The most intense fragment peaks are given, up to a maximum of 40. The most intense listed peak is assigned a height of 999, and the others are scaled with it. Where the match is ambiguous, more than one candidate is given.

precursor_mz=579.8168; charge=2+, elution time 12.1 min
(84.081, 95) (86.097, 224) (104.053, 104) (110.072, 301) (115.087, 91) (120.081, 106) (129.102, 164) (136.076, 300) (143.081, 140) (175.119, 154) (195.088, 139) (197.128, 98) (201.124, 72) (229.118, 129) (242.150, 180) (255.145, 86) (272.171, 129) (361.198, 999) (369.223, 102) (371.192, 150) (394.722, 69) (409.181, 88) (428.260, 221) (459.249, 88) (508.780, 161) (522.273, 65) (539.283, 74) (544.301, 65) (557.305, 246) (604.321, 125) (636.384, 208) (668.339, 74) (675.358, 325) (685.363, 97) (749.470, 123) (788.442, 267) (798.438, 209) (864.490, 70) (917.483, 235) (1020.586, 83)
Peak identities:
mz,ion
175.119,y1 +R
361.198,y2 +W
604.321,y4 +KD
675.358,y5 +A
788.442,y6 +L
394.722,y6^2
917.483,y7 +E
459.249,y7^2
508.780,y8^2 +V
544.301,y9^2 +A
143.081,b2 +AA
242.150,b3 +V
371.192,b4 +E
798.438,b8
115.087,a2
201.124,int(VE-28)
229.118,int(VE)
84.081,K-17 immonium
86.097,L/I immonium
Putative IDs:
1. AAVELAKDWR - 99%
Modified residues: none; Calculated monoisotopic mass: 1157.6193 Da; Error: -0.2 ppm; Share of listed intensity explained: 57%; Bond coverage: 8 of 9; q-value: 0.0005; Order not shown by the fragments: K7-D8
Probably co-isolated: HGVDLPAVPPR, charge 2, m/z 579.32; its peaks: b2 195.088, y2 272.171, y3 369.223, b4 409.181, y6 636.384, y7 749.470, y8 864.490, y10 1020.586

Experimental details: Recorded for this sample: organism: unclassified Chromatiaceae bacterium; strain: isolate SS13; material: cells. Protease for the digest: trypsin. The mass spectrometer was Q Exactive HF.